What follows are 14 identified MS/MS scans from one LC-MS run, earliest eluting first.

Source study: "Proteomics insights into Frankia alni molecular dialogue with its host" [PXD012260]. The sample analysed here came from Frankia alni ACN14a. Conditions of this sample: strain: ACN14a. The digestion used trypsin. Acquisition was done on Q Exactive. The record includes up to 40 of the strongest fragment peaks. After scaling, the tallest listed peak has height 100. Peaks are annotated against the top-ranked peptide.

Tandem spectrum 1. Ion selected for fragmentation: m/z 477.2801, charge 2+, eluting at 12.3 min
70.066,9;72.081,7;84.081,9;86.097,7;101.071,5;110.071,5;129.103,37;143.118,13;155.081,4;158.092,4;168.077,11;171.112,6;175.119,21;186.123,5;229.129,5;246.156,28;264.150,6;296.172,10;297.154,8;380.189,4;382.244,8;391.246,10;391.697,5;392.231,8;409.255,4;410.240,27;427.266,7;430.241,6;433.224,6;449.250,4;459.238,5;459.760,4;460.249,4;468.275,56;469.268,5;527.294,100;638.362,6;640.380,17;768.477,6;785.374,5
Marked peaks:
175.119 → y1
430.241 → y4
527.294 → y5
264.150 → y5 2+
640.380 → y6
768.477 → y7
427.266 → b4
168.077 → b2-H2O
296.172 → b3-H2O
297.154 → b3-NH3
409.255 → b4-H2O
410.240 → b4-NH3
101.071 → a1
158.092 → a2
468.275 → p-H2O 2+
155.081 → int(PG)
186.123 → int(GK)
70.066 → immonium P
84.081 → immonium K-NH3
86.097 → immonium L/I
Peptide matches:
1. QGKLPGPTR (confidence 0.99)
Modifications: none
Elemental formula: C41H72N14O12
Share of listed intensity explained: 65%
Taxon: Frankia alni
Residues whose order the peaks leave open: Q1-G2, G6-T8

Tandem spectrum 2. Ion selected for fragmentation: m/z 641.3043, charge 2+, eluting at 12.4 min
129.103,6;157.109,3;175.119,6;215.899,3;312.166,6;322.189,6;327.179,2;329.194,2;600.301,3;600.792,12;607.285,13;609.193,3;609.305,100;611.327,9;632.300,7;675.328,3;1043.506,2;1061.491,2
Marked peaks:
175.119 → y1
329.194 → y3
675.328 → y7
607.285 → b5
157.109 → y1-H2O
312.166 → y3-NH3
611.327 → y7-CH4SO
609.305 → p-CH4SO 2+
632.300 → p-H2O 2+
Peptide matches:
1. RTYADAGM(ox)APGR (confidence 0.90)
Modifications: oxidation on M8
Elemental formula: C52H84N18O18S
Share of listed intensity explained: 80%
Taxon: Frankia alni
Residues whose order the peaks leave open: R1-D5, A6-A9, P10-G11

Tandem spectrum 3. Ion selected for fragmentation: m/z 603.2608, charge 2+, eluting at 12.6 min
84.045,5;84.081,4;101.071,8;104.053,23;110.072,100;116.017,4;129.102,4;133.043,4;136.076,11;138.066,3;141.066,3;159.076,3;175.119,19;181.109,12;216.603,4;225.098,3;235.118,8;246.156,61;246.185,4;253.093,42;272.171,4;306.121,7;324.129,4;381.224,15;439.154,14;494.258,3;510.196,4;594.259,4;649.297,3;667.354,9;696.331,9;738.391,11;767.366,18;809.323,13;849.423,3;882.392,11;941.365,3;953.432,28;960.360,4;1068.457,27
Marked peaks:
175.119 → y1
246.156 → y2
696.331 → y6
767.366 → y7
882.392 → y8
953.432 → y9
1068.457 → y10
253.093 → b2
324.129 → b3
439.154 → b4
510.196 → b5
960.360 → b9
306.121 → b3-H2O
225.098 → a2
594.259 → p-H2O 2+
110.072 → immonium H
136.076 → immonium Y
Peptide matches:
1. HDADAYTADAR (confidence 0.99)
Modifications: none
Elemental formula: C49H72N16O20
Share of listed intensity explained: 70%
Taxon: Frankia alni
Residues whose order the peaks leave open: Y6-D9

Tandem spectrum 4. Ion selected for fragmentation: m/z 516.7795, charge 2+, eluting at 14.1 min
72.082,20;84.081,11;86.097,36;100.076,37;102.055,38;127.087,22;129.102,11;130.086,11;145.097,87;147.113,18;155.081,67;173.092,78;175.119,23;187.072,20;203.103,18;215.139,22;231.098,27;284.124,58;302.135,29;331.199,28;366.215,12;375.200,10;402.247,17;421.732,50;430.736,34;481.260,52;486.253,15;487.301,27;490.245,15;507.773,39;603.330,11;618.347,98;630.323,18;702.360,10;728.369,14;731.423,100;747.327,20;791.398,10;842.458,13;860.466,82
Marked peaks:
147.113 → y1
331.199 → y3
487.301 → y4
731.423 → y6
366.215 → y6 2+
860.466 → y7
430.736 → y7 2+
481.260 → y8 2+
173.092 → b2
302.135 → b3
702.360 → b6
129.102 → y1-H2O
130.086 → y1-NH3
842.458 → y7-H2O
421.732 → y7-H2O 2+
155.081 → b2-H2O
284.124 → b3-H2O
145.097 → a2
507.773 → p-H2O 2+
203.103 → int(TE-CO)
231.098 → int(TE)
84.081 → immonium K-NH3
86.097 → immonium L/I
102.055 → immonium E
Peptide matches:
1. ATEIMRPSK (confidence 0.99)
Modifications: none
Elemental formula: C43H77N13O14S
Share of listed intensity explained: 72%
Taxon: Frankia alni
Residues whose order the peaks leave open: I4-M5, P7-S8

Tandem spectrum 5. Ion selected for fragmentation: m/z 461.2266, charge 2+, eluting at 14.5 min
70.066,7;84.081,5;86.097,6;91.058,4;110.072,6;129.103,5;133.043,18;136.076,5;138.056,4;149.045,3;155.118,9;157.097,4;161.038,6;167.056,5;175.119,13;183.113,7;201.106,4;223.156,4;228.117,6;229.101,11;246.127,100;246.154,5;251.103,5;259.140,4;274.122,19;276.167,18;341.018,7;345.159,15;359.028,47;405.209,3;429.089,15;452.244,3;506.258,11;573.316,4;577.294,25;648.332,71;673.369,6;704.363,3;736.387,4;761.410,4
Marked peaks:
175.119 → y1
276.167 → y2
405.209 → y3
506.258 → y4
577.294 → y5
648.332 → y6
761.410 → y7
274.122 → b2
345.159 → b3
259.140 → y2-NH3
133.043 → a1
246.127 → a2
86.097 → immonium L/I
Peptide matches:
1. C(cam)LAATETR (confidence 0.99)
Modifications: carbamidomethylation on C1
Elemental formula: C36H64N12O14S
Share of listed intensity explained: 61%
Taxon: Frankia alni
Residues whose order the peaks leave open: none

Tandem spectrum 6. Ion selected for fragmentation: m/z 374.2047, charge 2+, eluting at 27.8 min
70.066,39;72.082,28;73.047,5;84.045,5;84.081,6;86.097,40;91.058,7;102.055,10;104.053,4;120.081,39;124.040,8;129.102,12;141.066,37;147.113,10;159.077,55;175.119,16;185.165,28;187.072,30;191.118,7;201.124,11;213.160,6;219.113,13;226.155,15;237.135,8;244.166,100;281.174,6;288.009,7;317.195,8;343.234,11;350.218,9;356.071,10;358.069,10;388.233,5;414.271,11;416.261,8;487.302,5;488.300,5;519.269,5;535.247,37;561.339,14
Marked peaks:
147.113 → y1
244.166 → y2
343.234 → y3
414.271 → y4
561.339 → y5
281.174 → y5 2+
187.072 → b2
129.102 → y1-H2O
226.155 → y2-H2O
159.077 → a2
191.118 → int(FA-CO)
219.113 → int(FA)
70.066 → immonium P
72.082 → immonium V
84.045 → immonium E-H2O
84.081 → immonium K-NH3
102.055 → immonium E
120.081 → immonium F
Peptide matches:
1. GEFAVPK (confidence 0.99)
Modifications: none
Elemental formula: C35H54N8O10
Share of listed intensity explained: 60%
Taxon: Frankia alni
Residues whose order the peaks leave open: G1-E2
Probably co-isolated: VHLPSPAVAAR, charge 3, m/z 373.22; its peaks: y1 175.119, b2 237.135, y3 317.195, b3 350.218, y4 416.261, y5 487.302

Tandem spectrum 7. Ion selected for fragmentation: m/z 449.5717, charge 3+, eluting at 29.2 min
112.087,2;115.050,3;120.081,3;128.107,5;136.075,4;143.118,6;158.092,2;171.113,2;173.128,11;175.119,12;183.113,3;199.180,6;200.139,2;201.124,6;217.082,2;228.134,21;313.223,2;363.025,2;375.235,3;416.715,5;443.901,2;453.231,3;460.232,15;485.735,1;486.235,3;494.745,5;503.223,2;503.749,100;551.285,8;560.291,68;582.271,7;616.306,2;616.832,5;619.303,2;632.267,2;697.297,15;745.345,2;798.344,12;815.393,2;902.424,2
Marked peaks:
175.119 → y1
375.235 → y3
619.303 → y5
416.715 → y7 2+
460.232 → y8 2+
503.749 → y9 2+
560.291 → y10 2+
616.832 → y11 2+
115.050 → b2
228.134 → b3
158.092 → y1-NH3
815.393 → y7-NH3
902.424 → y8-NH3
494.745 → y9-H2O 2+
551.285 → y10-H2O 2+
200.139 → a3
443.901 → p-NH3 3+
143.118 → int(GL-CO)
171.113 → int(GL)
173.128 → int(LS-CO)
183.113 → int(LS-H2O)
201.124 → int(LS)
112.087 → immonium R-NH3
Peptide matches:
1. GGLLSSGRDELSR (confidence 0.99)
Modifications: none
Elemental formula: C54H95N19O21
Share of listed intensity explained: 80%
Taxon: Frankia alni
Residues whose order the peaks leave open: G7-R8, D9-E10, L11-S12

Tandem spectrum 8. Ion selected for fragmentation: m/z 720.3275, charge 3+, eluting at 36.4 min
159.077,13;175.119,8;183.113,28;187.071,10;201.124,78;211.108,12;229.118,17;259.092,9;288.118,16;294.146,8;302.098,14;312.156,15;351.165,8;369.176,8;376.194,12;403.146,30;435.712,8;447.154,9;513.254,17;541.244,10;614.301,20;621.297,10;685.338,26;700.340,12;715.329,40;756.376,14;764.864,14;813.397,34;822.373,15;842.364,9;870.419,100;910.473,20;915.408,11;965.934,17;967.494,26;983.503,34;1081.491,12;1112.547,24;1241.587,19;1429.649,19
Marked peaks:
175.119 → y1
376.194 → y3
513.254 → y4
614.301 → y5
685.338 → y6
756.376 → y7
813.397 → y8
870.419 → y9
435.712 → y9 2+
983.503 → y10
1112.547 → y11
1241.587 → y12
621.297 → y12 2+
1429.649 → y14
715.329 → y14 2+
764.864 → y15 2+
822.373 → y16 2+
915.408 → y18 2+
965.934 → y19 2+
229.118 → b2
211.108 → b2-H2O
312.156 → b3-H2O
369.176 → b4-H2O
201.124 → a2
159.077 → int(TG)
187.071 → int(GE)
259.092 → int(EE)
288.118 → int(TGE)
302.098 → int(GED)
403.146 → int(TGED)
447.154 → int(GMEE)
Peptide matches:
1. EVTGEDVGMEELGGAATHNSR (confidence 0.99)
Modifications: none
Elemental formula: C86H139N27O36S
Share of listed intensity explained: 84%
Taxon: Frankia alni
Residues whose order the peaks leave open: E1-V2, G4-E5, G8-M9, N19-S20

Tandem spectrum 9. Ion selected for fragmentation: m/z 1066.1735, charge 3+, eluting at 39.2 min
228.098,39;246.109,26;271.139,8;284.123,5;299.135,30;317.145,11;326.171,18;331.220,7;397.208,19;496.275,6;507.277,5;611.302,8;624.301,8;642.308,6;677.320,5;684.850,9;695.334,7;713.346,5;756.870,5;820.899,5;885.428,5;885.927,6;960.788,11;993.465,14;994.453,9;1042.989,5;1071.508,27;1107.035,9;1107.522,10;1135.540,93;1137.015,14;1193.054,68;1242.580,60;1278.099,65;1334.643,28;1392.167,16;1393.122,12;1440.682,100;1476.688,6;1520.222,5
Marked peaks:
331.220 → y2
507.277 → y9 2+
684.850 → y12 2+
756.870 → y14 2+
820.899 → y15 2+
885.428 → y16 2+
993.465 → y18 2+
1042.989 → y19 2+
1071.508 → y20 2+
1107.035 → y21 2+
1135.540 → y22 2+
1193.054 → y23 2+
1242.580 → y24 2+
1278.099 → y25 2+
1334.643 → y26 2+
1392.167 → y27 2+
1440.682 → y28 2+
246.109 → b3
317.145 → b4
642.308 → b7
713.346 → b8
228.098 → b3-H2O
299.135 → b4-H2O
624.301 → b7-H2O
695.334 → b8-H2O
284.123 → int(APD)
326.171 → int(PDL)
397.208 → int(APDL)
496.275 → int(PDLAV)
611.302 → int(PDLAVD)
885.927 → y16 2+ isotope
Peptide matches:
1. TGSAPDLAVDGAGVSEEQGSPEEAGLSPQERR (confidence 0.99)
Modifications: none
Elemental formula: C130H210N40O54
Share of listed intensity explained: 90%
Taxon: Frankia alni
Residues whose order the peaks leave open: T1-S3, S15-E16, G19-S20, P21-E23, A24-E30

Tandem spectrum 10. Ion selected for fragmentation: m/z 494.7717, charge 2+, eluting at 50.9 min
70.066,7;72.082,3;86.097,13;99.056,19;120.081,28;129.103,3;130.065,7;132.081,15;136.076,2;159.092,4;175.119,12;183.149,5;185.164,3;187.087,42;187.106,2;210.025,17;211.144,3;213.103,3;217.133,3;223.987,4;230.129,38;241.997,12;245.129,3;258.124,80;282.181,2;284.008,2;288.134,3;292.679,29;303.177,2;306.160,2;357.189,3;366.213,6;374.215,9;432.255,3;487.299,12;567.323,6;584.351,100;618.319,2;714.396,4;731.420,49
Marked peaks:
175.119 → y1
303.177 → y2
374.215 → y3
487.299 → y4
584.351 → y5
292.679 → y5 2+
731.420 → y6
366.213 → y6 2+
258.124 → b2
357.189 → y3-NH3
567.323 → y5-NH3
714.396 → y6-NH3
230.129 → a2
183.149 → int(PL-CO)
211.144 → int(PL)
217.133 → int(FP-CO)
245.129 → int(FP)
282.181 → int(PLA)
70.066 → immonium P
86.097 → immonium L/I
120.081 → immonium F
159.092 → immonium W
Peptide matches:
1. AWFPLAQR (confidence 0.99)
Modifications: none
Elemental formula: C48H69N13O10
Share of listed intensity explained: 74%
Taxon: Frankia alni
Residues whose order the peaks leave open: A1-W2

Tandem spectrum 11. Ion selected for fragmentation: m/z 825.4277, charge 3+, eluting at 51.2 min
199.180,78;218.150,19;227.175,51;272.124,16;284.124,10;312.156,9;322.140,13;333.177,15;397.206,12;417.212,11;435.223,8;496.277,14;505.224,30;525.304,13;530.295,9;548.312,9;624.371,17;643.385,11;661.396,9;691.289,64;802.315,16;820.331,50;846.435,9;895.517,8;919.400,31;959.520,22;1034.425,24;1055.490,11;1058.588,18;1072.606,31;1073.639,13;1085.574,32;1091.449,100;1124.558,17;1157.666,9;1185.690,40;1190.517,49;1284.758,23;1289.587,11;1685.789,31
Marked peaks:
218.150 → y2
333.177 → y3
505.224 → y5
691.289 → y7
820.331 → y8
919.400 → y9
1034.425 → y10
1091.449 → y11
1190.517 → y12
1289.587 → y13
1685.789 → y17
1124.558 → y22 2+
227.175 → b2
548.312 → b5
661.396 → b6
1072.606 → b10
1185.690 → b11
1284.758 → b12
802.315 → y8-H2O
530.295 → b5-H2O
643.385 → b6-H2O
199.180 → a2
272.124 → int(VGD)
284.124 → int(PGE)
322.140 → int(YGT)
397.206 → int(PGEI)
435.223 → int(LYGT)
496.277 → int(PGEIV)
Peptide matches:
1. ILYGTLKPGEIVVGDVEGEGDDAK (confidence 0.99)
Modifications: none
Elemental formula: C109H176N26O39
Share of listed intensity explained: 82%
Taxon: Frankia alni
Residues whose order the peaks leave open: Y3-T5, P8-E10, G18-E19, G20-D21, A23-K24

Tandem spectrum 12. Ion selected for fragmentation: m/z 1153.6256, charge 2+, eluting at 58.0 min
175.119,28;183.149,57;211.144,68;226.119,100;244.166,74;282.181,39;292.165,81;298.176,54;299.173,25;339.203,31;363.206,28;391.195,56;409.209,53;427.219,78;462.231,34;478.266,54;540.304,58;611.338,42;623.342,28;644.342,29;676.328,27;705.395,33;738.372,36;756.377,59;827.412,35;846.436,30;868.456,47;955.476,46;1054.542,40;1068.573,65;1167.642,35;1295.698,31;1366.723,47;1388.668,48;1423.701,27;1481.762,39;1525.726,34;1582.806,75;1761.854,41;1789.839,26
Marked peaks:
244.166 → y2
478.266 → y4
705.395 → y7
868.456 → y8
1068.573 → y10
1167.642 → y11
1295.698 → y12
1366.723 → y13
1481.762 → y14
1582.806 → y15
282.181 → b3
611.338 → b6
298.176 → int(PLS)
299.173 → int(AQV)
391.195 → int(YGAV)
427.219 → int(PLSE)
540.304 → int(PLSEL)
Peptide matches:
1. AIPLSELTDAQVSIYGAVAYKP (confidence 0.90)
Modifications: none
Elemental formula: C106H168N24O33
Share of listed intensity explained: 46%
Taxon: Frankia alni
Residues whose order the peaks leave open: A1-P3, L4-E6, S13-I14, G16-V18, A19-Y20, K21-P22

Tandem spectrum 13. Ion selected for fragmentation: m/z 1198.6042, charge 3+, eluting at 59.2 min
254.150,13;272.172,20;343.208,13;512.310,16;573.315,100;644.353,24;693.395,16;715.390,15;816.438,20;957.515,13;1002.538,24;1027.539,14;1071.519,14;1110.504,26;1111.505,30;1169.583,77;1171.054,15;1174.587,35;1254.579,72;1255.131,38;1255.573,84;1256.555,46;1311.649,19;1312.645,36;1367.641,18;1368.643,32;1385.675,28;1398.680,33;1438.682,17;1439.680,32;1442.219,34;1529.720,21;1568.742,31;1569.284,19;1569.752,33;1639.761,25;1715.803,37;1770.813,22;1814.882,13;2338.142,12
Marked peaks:
573.315 → y5
644.353 → y6
715.390 → y7
816.438 → y8
1002.538 → y10
1174.587 → y12
1311.649 → y13
1398.680 → y14
1529.720 → y15
1715.803 → y16
1814.882 → y17
1071.519 → y20 2+
2338.142 → y22
1169.583 → y22 2+
1385.675 → y26 2+
1442.219 → y27 2+
693.395 → b8-H2O
254.150 → int(PGV)
Peptide matches:
1. LSVTGPGVLFDGLPVAQQVWMSHGDSVTAAPPGFR (confidence 0.90)
Modifications: none
Elemental formula: C163H249N43O47S
Share of listed intensity explained: 45%
Taxon: Frankia alni
Residues whose order the peaks leave open: L1-V8, F10-L13, P14-V15, A16-Q18, G24-D25, S26-V27, P31-R35
Probably co-isolated: LAILDVMAEAIGSPDEMSAHAPR, charge 2, m/z 1197.59; its peaks: y2 272.172, y3 343.208, y10 1110.504, y13 1367.641, y14 1438.682

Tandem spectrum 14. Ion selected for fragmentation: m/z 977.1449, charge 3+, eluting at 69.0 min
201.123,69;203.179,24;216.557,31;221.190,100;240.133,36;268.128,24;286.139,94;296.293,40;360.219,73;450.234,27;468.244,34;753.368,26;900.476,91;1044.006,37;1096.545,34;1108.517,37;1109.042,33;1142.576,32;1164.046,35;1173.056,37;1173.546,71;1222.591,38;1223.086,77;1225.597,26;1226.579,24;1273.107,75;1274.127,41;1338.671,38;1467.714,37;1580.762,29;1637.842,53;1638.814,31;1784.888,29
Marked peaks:
753.368 → y6
1096.545 → y9
1225.597 → y10
1338.671 → y11
1467.714 → y12
1637.842 → y14
1784.888 → y15
1044.006 → y18 2+
1108.517 → y19 2+
1173.056 → y20 2+
1222.591 → y21 2+
1273.107 → y22 2+
286.139 → b3
1164.046 → y20-H2O 2+
268.128 → b3-H2O
468.244 → b5-H2O
201.123 → int(VT)
1223.086 → y21 2+ isotope
Peptide matches:
1. EGVVTVEESNTFGLELELTEGMRFDK (confidence 0.99)
Modifications: none
Elemental formula: C127H201N31O46S
Share of listed intensity explained: 54%
Residues whose order the peaks leave open: E1-V3, S9-T11, G13-L14, L18-E20, G21-K26